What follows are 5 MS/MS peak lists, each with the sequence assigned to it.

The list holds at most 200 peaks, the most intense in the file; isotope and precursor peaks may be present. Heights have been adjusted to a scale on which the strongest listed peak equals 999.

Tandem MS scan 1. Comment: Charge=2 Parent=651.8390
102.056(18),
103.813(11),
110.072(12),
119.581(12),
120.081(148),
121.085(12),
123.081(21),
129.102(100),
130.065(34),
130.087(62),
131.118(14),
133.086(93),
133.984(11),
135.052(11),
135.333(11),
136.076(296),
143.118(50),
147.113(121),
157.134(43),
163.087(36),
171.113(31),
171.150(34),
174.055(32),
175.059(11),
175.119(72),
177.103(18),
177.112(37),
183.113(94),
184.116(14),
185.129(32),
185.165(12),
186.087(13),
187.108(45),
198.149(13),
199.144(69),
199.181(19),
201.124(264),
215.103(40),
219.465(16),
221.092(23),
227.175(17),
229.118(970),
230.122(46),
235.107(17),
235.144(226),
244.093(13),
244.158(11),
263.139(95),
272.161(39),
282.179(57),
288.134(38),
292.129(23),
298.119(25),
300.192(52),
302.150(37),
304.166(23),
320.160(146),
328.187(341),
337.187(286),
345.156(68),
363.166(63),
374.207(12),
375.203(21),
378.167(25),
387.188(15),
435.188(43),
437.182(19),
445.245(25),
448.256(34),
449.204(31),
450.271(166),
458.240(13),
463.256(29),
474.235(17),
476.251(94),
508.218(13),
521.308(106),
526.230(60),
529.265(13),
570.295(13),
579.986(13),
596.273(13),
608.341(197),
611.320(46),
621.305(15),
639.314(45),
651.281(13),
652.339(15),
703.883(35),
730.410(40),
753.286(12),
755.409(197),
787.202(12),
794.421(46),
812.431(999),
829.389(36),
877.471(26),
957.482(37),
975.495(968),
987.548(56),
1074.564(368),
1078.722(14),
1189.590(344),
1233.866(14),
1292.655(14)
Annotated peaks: 120.081 [imm. F], 121.085 [imm. F isotope], 129.102 [y1-H2O], 130.087 [y1-NH3], 136.076 [imm. Y], 147.113 [y1], 157.134 [int. AL-CO], 185.129 [int. AL], 187.108 [int. DV-CO], 201.124 [a2], 215.103 [int. DV], 221.092 [int. YG], 229.118 [b2], 230.122 [b2 isotope], 235.107 [int. FS], 235.144 [int. VY-CO], 263.139 [int. VY], 272.161 [int. SAL], 292.129 [int. GFS], 300.192 [a3], 304.166 [int. LW(+3.99)], 320.160 [y2-NH3], 328.187 [b3], 337.187 [y2], 363.166 [int. GFSA], 375.203 [int. ALW(+3.99)], 378.167 [int. DVY], 435.188 [int. DVYG], 450.271 [y3], 521.308 [y4], 608.341 [y5], 755.409 [y6], 794.421 [y7-H2O], 812.431 [y7], 957.482 [y8-H2O], 975.495 [y8], 1074.564 [y9], 1189.590 [y10]
Potential peptides:
1. IDVYGFSALW(+3.99)K | 90%
Elemental formula: C63H91N13O17; Theoretical neutral mass: 1301.6656 Da; Share of listed intensity explained: 79%; Species: Homo sapiens; Residues whose order the peaks leave open: none

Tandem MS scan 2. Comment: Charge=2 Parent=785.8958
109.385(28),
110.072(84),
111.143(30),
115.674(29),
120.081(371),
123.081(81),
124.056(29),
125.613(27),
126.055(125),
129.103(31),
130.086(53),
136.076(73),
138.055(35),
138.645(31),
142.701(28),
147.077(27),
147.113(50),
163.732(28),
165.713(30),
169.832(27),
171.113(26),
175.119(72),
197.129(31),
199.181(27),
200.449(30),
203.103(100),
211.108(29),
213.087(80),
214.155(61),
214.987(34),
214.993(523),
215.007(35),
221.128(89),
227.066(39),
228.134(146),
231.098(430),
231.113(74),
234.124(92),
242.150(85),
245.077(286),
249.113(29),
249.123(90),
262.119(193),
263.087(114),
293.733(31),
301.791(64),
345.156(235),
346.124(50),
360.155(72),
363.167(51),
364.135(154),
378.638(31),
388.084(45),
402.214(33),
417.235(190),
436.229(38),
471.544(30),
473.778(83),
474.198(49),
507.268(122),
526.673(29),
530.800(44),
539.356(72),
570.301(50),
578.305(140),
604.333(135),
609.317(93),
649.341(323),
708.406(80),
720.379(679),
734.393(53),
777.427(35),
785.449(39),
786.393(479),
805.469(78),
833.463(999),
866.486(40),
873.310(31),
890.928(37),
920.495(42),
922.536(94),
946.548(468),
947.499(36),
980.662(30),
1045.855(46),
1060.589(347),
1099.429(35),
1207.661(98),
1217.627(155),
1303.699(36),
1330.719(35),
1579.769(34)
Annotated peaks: 110.072 [imm. H], 120.081 [imm. F], 203.103 [int. TE-CO], 211.108 [b2-NH3], 213.087 [int. TE-H2O], 221.128 [int. FT-CO], 228.134 [b2], 231.098 [int. TE], 231.113 [int. FT-H2O], 234.124 [int. NF-CO], 245.077 [y2-H2O], 249.123 [int. FT], 262.119 [int. NF], 263.087 [y2], 345.156 [int. NFT-H2O], 346.124 [y3-H2O], 363.167 [int. NFT], 364.135 [y3], 417.235 [b9^2+], 436.229 [b4], 473.778 [b10^2+], 507.268 [b5], 530.800 [b11^2+], 578.305 [b6], 604.333 [b12^2+], 649.341 [b7], 720.379 [b8], 805.469 [a9], 833.463 [b9], 946.548 [b10], 1060.589 [b11], 1207.661 [b12]
Potential peptides:
1. VQAHAAAALINFTED | 99%
Elemental formula: C69H107N19O23; Theoretical neutral mass: 1569.7787 Da; Share of listed intensity explained: 63%; Species: Homo sapiens; Residues whose order the peaks leave open: V1-Q2, A3-H4, E14-D15

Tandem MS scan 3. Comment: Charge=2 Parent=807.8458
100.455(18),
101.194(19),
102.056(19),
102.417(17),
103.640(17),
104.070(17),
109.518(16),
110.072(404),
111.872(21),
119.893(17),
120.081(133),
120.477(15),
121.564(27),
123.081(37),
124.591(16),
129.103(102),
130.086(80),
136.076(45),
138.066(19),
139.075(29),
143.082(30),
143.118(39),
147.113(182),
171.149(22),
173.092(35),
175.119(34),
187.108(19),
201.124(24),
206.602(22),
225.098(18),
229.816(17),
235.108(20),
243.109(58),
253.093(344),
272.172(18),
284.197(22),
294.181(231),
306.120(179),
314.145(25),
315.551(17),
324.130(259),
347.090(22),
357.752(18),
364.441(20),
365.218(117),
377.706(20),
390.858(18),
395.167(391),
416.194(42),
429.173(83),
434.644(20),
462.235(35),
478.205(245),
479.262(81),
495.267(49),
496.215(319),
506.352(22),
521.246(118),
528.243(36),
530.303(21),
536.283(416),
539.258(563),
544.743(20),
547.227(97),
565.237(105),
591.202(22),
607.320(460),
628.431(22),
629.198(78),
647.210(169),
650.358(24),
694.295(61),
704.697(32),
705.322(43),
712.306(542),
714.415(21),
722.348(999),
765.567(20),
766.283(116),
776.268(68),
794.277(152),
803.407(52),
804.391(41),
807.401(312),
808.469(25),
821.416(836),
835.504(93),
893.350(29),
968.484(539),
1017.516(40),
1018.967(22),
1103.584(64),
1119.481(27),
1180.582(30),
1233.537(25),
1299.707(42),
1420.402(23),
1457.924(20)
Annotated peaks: 110.072 [imm. H], 120.081 [imm. F], 129.103 [y1-H2O], 130.086 [y1-NH3], 143.082 [int. AA], 147.113 [y1], 173.092 [int. AT], 225.098 [a2], 243.109 [int. AGN], 253.093 [b2], 294.181 [y2], 306.120 [b3-H2O], 314.145 [int. AGNA], 324.130 [b3], 365.218 [y3], 395.167 [b4], 462.235 [y4-NH3], 478.205 [b5-H2O], 479.262 [y4], 496.215 [b5], 536.283 [y5], 607.320 [y6], 629.198 [b6-H2O], 647.210 [b6], 705.322 [y7-NH3], 722.348 [y7], 766.283 [a7], 776.268 [b7-H2O], 794.277 [b7], 803.407 [y8-H2O], 804.391 [y8-NH3], 821.416 [y8], 893.350 [b8], 968.484 [y9], 1119.481 [y10]
Potential peptides:
1. HDAATC(+47.98)FVDAGNAFK | 90%
Elemental formula: C68H99N19O25S; Theoretical neutral mass: 1613.6780 Da; Share of listed intensity explained: 69%; Species: Homo sapiens; Residues whose order the peaks leave open: H1-D2

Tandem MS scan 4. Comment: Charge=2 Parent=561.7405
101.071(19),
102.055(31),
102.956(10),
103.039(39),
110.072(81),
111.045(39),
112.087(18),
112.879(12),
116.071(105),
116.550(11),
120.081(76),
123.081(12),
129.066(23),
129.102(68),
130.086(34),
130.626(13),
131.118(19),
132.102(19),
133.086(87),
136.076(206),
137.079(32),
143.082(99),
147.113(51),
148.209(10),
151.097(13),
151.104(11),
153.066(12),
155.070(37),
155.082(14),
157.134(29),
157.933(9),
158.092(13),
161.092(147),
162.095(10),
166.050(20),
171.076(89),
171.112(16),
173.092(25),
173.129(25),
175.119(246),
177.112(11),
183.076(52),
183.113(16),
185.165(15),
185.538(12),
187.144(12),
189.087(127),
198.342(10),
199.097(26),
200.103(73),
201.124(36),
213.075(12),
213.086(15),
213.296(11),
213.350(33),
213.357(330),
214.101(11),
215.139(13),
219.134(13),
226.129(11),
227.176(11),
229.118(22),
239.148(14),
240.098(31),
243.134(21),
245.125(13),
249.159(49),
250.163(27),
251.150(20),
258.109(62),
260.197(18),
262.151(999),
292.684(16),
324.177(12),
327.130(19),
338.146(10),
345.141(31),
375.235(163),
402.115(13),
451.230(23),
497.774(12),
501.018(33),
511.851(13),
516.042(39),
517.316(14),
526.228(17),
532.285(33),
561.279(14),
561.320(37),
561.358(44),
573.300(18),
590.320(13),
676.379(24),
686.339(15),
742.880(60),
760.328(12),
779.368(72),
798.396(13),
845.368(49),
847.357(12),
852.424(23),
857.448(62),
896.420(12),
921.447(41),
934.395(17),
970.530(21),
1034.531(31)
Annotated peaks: 112.087 [imm. R-NH3], 120.081 [imm. F], 158.092 [y1-NH3], 161.092 [a2], 162.095 [a2 isotope], 171.076 [b2-H2O], 173.129 [int. LS-CO], 175.119 [y1], 183.113 [int. LS-H2O], 189.087 [b2], 201.124 [int. LS], 245.125 [y2-NH3], 258.109 [b3-H2O], 262.151 [y2], 345.141 [b4-H2O], 375.235 [y3], 526.228 [y4], 760.328 [y6], 847.357 [y7], 934.395 [y8]
Potential peptides:
1. STSSFSC(+47.98)LSR | 90%
Elemental formula: C43H71N13O20S; Theoretical neutral mass: 1121.4659 Da; Share of listed intensity explained: 43%; Species: Homo sapiens; Residues whose order the peaks leave open: S1-T2, F5-S6

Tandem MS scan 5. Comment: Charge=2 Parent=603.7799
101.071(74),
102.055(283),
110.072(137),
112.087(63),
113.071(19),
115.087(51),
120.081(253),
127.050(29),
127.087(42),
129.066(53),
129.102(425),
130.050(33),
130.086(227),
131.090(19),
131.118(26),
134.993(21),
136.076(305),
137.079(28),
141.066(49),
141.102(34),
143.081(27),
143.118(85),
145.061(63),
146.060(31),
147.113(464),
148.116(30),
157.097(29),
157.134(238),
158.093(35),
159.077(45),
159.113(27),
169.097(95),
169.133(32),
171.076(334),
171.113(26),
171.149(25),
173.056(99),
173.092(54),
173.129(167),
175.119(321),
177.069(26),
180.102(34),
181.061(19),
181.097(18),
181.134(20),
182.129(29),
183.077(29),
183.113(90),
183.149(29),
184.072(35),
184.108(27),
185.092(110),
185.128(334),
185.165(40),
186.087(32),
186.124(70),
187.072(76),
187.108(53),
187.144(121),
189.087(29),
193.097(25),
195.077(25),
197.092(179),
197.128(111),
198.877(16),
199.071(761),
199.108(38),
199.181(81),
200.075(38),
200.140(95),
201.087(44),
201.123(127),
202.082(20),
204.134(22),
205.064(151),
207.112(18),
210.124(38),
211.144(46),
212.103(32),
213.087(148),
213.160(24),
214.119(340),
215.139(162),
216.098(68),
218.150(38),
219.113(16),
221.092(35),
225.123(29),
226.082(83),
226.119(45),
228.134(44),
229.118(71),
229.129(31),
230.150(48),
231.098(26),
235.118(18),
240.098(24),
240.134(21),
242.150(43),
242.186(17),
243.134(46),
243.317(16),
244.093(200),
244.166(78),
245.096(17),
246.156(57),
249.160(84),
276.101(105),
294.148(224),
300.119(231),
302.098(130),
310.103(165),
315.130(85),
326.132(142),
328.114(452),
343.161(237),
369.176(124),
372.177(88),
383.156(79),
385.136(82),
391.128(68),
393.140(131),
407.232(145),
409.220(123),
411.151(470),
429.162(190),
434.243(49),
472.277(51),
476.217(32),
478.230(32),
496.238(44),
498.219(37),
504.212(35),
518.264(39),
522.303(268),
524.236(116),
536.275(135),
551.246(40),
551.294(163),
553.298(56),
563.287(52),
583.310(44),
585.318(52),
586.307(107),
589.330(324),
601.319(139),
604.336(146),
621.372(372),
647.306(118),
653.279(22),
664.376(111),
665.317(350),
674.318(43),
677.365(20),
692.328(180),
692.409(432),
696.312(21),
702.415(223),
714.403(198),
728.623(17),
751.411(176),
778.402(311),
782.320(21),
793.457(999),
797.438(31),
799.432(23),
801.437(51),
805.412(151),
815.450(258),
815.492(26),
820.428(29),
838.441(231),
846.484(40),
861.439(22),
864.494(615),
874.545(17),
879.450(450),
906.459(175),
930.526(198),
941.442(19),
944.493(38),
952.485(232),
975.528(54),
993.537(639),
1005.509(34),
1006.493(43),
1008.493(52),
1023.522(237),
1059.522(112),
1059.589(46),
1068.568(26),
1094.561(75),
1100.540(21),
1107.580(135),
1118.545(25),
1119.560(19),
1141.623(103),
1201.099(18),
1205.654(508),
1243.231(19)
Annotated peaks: 102.055 [imm. E], 129.102 [y1-H2O], 130.086 [y1-NH3], 131.090 [y1-NH3 isotope], 147.113 [y1], 148.116 [y1 isotope], 171.076 [a2], 181.061 [b2-H2O], 199.071 [b2], 200.075 [b2 isotope], 230.150 [y2-CH4SO], 294.148 [y2], 300.119 [a3], 310.103 [b3-H2O], 328.114 [b3], 372.177 [int. LEE], 407.232 [y3], 411.151 [b4-H2O], 429.162 [b4], 472.277 [y4-CH4SO], 496.238 [y8-NH3^2+], 518.264 [y4-H2O], 524.236 [b5-H2O], 536.275 [y4], 601.319 [y5-CH4SO], 647.306 [y5-H2O], 653.279 [b6-H2O], 665.317 [y5], 714.403 [y6-CH4SO], 778.402 [y6], 782.320 [b7-H2O], 815.450 [y7-CH4SO], 861.439 [y7-H2O], 879.450 [y7], 944.493 [y8-CH4SO], 1008.493 [y8]
Potential peptides:
1. (+26.02)-DGETLEELM(+15.99)K | 90%
Theoretical neutral mass: 1205.5486 Da; Share of listed intensity explained: 30%; Species: Homo sapiens; Residues whose order the peaks leave open: D1-G2

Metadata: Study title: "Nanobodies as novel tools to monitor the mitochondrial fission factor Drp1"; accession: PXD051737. Sample origin: Homo sapiens. Protease used: trypsin. What were the spectra measured on? Q Exactive HF. Processing: isotope clusters collapsed and converted to charge 1; other peaks left as measured.